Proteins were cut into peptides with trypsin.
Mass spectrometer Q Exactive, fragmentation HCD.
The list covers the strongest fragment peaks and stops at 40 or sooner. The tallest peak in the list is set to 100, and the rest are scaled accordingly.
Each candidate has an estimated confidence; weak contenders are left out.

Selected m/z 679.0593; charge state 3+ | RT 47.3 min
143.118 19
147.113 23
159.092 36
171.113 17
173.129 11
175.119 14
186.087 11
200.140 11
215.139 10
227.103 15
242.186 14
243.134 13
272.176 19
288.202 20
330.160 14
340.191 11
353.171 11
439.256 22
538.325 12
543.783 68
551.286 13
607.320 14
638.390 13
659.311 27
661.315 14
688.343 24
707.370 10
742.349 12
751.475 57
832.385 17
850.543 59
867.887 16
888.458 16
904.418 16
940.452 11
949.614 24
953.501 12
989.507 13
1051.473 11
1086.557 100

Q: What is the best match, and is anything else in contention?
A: GIIKPEIVVPTTVHAAFDK
Match confidence: 99%
Could also be: nothing close

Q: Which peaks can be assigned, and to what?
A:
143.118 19 a2
147.113 23 y1
159.092 36 unknown
171.113 17 b2
173.129 11 unknown
175.119 14 unknown
186.087 11 unknown
200.140 11 unknown
215.139 10 int(EI-CO)
227.103 15 int(PE)
242.186 14 int(IK)
243.134 13 int(EI)
272.176 19 unknown
288.202 20 unknown
330.160 14 unknown
340.191 11 unknown
353.171 11 unknown
439.256 22 int(PEIV)
538.325 12 int(PEIVV)
543.783 68 y10²⁺
551.286 13 y5
607.320 14 int(PTTVHA)
638.390 13 b6
659.311 27 unknown
661.315 14 unknown
688.343 24 y6
707.370 10 unknown
742.349 12 unknown
751.475 57 b7
832.385 17 unknown
850.543 59 b8
867.887 16 unknown
888.458 16 y8
904.418 16 unknown
940.452 11 unknown
949.614 24 b9
953.501 12 unknown
989.507 13 y9
1051.473 11 unknown
1086.557 100 y10

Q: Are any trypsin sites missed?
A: Missed cleavages: none.